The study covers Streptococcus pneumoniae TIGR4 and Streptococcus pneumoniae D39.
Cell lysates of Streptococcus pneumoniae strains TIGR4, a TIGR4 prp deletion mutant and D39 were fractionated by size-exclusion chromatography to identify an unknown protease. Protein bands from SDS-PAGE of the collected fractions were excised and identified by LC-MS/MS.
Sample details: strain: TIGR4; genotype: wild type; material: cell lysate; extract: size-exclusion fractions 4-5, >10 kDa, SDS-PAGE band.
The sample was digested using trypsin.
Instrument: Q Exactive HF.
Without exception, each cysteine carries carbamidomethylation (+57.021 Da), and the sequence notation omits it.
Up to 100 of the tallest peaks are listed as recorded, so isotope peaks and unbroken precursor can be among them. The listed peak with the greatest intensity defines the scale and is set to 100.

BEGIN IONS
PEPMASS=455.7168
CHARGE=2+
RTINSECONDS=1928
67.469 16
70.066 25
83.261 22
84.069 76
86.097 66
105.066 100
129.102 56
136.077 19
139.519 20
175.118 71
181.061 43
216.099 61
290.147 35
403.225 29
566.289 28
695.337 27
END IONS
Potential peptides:
#1 SQEYIDR - 99%
Modifications: none
Explained intensity: 48%
Backbone bonds with an ion: 5 of 6
Protein: Membrane protein, putative (SPD_0155, A0A0H2ZPF5)
Location: 144-150
Observed mass: 909.419 Da
Residues whose order the peaks leave open: S1-Q2
Fragment annotation: 175.118: y1, 290.147: y2, 403.225: y3, 566.289: y4, 695.337: y5, 216.099: b2, 86.097: immonium L/I, 136.077: immonium Y